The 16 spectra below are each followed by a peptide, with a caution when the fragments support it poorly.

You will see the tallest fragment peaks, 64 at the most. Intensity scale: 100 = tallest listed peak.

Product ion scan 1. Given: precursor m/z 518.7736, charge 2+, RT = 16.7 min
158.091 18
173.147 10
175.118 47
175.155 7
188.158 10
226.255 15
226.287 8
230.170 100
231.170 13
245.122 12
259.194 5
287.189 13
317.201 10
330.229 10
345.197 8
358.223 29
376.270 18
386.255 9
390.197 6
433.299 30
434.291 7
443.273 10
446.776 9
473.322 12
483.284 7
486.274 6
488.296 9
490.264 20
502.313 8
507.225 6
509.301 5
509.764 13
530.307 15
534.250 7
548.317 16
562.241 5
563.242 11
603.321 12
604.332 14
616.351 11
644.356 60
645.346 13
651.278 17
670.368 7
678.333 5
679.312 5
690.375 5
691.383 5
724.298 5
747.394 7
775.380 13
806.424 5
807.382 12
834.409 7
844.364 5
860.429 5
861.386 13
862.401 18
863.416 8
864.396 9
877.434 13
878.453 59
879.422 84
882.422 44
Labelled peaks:
m/z 175.118: y1
m/z 507.225: y4
m/z 651.278: y6
m/z 287.189: b1
m/z 386.255: b2
m/z 443.273: b3
m/z 530.307: b4
m/z 644.356: b5
m/z 775.380: b6
m/z 158.091: y1-NH3
m/z 245.122: y2-NH3
m/z 259.194: a1
m/z 502.313: a4
m/z 616.351: a5
m/z 747.394: a6
m/z 509.764: p-H2O++
Potential peptides:
1. (+229.16)-GVGSNMSR, 50%

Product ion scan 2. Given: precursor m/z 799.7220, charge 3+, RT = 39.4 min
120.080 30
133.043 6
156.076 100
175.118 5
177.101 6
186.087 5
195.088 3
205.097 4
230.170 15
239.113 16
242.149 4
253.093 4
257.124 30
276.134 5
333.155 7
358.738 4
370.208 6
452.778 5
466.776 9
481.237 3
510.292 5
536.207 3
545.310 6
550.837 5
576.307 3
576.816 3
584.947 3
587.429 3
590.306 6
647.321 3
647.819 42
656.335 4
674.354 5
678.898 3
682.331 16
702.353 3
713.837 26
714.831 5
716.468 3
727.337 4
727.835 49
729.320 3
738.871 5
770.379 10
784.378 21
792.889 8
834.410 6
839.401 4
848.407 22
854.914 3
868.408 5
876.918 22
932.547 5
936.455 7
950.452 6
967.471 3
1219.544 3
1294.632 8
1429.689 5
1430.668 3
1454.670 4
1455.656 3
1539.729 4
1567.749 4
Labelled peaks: no ion series assigned
Potential peptides: unknown

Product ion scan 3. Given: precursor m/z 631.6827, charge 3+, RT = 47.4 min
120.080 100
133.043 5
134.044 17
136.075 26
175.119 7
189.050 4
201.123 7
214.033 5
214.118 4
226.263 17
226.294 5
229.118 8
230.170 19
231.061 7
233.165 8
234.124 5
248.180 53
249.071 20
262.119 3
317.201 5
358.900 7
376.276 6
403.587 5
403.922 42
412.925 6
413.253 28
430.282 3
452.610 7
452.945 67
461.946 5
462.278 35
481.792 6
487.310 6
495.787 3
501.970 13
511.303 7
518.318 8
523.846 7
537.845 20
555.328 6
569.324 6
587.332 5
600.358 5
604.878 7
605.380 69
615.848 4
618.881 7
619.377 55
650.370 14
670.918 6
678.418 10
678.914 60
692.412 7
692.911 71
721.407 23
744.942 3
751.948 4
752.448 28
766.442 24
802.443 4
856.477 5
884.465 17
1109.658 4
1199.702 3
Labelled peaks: no ion series assigned
Potential peptides: not identified

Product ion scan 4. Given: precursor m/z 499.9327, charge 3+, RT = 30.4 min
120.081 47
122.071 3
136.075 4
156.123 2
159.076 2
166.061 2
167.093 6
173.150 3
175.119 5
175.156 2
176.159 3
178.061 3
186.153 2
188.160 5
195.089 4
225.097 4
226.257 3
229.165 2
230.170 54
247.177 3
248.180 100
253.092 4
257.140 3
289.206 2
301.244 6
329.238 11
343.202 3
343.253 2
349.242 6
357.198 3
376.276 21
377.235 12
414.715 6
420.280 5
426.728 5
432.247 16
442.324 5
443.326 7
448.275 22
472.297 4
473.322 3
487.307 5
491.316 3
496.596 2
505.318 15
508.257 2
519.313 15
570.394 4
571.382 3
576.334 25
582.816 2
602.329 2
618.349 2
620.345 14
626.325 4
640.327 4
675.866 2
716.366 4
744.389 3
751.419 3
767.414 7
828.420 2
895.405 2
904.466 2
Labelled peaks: no ion series assigned
Potential peptides: not identified

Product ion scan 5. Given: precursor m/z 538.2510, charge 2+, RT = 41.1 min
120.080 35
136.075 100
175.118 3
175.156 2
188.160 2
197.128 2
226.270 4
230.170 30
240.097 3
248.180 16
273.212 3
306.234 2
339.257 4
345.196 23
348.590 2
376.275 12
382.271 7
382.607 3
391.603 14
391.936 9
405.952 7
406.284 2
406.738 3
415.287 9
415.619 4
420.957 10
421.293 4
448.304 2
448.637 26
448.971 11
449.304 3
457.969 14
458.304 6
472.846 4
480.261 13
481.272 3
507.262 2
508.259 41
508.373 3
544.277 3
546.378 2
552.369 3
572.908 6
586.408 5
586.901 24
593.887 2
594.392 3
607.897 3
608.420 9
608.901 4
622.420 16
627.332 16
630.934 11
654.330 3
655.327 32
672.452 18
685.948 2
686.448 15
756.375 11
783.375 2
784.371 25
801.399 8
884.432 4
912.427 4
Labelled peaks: no ion series assigned
Potential peptides: unknown

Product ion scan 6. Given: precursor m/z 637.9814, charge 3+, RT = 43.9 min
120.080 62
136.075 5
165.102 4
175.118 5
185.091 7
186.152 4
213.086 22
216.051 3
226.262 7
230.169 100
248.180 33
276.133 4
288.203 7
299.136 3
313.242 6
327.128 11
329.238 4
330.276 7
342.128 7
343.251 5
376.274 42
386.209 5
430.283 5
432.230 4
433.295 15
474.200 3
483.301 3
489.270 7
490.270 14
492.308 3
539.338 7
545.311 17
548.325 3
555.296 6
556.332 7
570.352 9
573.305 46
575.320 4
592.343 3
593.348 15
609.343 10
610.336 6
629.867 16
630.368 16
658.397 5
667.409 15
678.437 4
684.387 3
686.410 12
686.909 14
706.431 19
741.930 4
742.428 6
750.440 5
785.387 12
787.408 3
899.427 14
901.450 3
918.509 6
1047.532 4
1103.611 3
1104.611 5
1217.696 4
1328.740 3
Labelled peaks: no ion series assigned
Potential peptides: unknown

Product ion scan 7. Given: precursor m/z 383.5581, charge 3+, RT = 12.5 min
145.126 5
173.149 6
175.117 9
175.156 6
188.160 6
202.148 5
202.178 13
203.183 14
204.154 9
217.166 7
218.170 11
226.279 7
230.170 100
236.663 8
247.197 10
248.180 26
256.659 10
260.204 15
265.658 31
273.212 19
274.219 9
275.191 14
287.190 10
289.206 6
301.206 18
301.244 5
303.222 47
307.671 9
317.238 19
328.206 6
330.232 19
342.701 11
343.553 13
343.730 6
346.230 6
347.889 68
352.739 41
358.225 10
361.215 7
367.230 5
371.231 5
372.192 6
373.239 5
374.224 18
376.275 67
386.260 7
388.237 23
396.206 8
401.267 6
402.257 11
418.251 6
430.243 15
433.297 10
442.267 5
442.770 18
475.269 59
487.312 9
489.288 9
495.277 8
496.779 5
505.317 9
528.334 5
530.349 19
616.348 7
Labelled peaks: no ion series assigned
Potential peptides: unassigned

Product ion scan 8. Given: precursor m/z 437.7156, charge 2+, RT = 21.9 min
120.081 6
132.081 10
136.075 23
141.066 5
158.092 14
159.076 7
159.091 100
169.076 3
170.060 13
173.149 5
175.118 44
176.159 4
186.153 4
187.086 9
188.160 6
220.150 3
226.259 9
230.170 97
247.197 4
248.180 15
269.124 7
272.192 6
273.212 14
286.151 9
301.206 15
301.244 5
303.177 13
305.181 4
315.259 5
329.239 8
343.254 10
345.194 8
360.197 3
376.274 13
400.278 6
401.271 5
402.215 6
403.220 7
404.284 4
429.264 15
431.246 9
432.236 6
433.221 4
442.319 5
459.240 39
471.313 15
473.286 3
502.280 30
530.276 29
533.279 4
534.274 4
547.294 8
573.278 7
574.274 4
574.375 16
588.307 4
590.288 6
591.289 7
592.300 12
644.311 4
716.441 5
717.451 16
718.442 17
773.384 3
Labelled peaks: no ion series assigned
Potential peptides: unassigned

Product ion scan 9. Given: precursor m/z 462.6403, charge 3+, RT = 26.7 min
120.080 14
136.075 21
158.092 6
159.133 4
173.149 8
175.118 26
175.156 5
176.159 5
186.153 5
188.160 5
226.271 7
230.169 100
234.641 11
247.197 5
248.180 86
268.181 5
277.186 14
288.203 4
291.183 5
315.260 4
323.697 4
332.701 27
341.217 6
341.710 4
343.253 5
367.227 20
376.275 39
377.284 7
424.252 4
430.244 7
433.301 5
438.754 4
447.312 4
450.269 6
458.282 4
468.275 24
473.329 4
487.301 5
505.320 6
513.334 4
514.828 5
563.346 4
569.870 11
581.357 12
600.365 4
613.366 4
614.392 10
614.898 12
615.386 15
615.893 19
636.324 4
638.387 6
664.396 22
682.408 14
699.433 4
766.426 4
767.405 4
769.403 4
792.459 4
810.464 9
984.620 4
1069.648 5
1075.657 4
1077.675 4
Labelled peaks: no ion series assigned
Potential peptides: unassigned

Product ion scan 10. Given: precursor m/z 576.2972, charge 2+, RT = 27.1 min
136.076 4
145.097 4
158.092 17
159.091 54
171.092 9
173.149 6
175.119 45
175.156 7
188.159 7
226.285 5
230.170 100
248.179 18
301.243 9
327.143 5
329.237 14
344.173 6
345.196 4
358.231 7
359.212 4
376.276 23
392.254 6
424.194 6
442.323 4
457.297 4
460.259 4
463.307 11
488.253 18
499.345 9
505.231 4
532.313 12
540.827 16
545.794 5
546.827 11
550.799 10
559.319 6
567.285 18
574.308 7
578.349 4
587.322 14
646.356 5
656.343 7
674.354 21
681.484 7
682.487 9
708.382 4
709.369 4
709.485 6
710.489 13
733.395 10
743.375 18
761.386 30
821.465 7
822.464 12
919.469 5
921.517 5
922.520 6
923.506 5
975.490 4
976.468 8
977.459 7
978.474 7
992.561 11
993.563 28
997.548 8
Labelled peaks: no ion series assigned
Potential peptides: unknown

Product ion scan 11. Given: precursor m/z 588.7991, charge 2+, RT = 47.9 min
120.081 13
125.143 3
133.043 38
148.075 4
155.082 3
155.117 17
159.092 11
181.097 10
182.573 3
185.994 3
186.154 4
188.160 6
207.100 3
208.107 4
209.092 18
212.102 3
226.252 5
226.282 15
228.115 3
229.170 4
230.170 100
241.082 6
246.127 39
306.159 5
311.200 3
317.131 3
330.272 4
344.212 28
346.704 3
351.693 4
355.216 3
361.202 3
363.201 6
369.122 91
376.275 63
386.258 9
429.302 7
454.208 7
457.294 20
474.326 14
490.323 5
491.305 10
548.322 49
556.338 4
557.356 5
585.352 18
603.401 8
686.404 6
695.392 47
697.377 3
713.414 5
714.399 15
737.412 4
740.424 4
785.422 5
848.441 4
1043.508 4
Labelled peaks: no ion series assigned
Potential peptides: unidentified

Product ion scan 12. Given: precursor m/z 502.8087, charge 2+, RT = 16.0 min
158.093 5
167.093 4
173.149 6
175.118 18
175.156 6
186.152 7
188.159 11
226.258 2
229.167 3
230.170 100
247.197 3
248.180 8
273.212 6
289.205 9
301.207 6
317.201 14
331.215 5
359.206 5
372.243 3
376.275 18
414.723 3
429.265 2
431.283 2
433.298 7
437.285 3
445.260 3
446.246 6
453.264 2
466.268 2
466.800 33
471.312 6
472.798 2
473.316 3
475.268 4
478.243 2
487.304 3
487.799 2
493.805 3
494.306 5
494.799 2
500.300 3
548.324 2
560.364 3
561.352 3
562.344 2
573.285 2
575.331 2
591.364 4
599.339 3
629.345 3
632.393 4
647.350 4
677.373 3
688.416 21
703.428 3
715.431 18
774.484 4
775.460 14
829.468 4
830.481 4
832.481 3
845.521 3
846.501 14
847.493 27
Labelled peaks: no ion series assigned
Potential peptides: unknown

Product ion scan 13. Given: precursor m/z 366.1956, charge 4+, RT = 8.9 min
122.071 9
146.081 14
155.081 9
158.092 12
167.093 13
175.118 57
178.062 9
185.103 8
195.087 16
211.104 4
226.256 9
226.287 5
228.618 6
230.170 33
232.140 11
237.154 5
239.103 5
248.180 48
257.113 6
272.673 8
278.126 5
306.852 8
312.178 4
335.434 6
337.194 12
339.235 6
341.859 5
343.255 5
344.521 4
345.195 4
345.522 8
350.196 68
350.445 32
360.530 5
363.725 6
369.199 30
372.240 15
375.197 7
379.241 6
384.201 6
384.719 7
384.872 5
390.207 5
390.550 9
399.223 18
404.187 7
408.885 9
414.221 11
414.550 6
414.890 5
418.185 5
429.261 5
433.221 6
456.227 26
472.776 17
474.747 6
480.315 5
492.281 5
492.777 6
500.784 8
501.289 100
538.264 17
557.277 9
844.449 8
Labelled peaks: no ion series assigned
Potential peptides: no reliable match

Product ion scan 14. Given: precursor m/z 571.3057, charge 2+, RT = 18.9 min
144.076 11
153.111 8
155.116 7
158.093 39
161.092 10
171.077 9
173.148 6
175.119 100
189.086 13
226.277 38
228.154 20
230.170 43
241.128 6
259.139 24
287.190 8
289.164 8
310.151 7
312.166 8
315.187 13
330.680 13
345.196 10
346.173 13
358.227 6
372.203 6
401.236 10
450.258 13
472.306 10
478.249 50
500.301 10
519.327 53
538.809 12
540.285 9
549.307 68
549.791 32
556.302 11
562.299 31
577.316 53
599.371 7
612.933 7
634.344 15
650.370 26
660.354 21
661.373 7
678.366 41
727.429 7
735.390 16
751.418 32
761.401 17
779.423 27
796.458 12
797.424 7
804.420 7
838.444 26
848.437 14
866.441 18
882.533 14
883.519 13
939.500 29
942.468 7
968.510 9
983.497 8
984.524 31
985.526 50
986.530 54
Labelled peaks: no ion series assigned
Potential peptides: unknown

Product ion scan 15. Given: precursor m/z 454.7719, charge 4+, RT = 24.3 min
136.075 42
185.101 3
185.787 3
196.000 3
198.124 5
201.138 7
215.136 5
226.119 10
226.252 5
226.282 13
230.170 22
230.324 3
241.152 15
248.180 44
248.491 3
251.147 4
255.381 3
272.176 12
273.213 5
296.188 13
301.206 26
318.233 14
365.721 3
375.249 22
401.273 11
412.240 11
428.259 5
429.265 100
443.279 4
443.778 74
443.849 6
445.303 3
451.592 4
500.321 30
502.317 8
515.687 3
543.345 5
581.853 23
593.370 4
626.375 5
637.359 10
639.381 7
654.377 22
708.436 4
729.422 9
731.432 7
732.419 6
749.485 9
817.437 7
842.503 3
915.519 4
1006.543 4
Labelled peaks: no ion series assigned
Potential peptides: no reliable match

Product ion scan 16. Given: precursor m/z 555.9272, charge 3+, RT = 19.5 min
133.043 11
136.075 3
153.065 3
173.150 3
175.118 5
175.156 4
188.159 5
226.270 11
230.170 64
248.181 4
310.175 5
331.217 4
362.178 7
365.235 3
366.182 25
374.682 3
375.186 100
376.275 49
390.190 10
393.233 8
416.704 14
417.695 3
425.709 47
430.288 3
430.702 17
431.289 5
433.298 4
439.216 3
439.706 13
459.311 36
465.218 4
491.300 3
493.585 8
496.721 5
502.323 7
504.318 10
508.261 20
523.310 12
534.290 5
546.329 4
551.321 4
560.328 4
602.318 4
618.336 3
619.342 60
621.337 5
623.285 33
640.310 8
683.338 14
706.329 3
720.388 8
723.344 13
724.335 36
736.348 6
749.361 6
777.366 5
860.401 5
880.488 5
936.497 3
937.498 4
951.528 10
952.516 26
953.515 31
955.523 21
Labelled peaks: no ion series assigned
Potential peptides: not identified

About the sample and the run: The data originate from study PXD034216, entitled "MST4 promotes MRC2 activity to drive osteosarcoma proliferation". The origin of the sample is Homo sapiens. Cell pellets lysed in SDT buffer, FASP trypsin digestion, TMT 6-plex labelling, high-pH reverse-phase fractionation, nanoLC C18 separation, Orbitrap data-dependent top10 HCD acquisition in positive mode. Sample details: strain: SaOS-2; material: osteosarcoma cells; tmt mix: MST4 overexpression and empty vector control, three replicates each. The digestion used trypsin. Fragmentation: HCD; instrument: Orbitrap Fusion.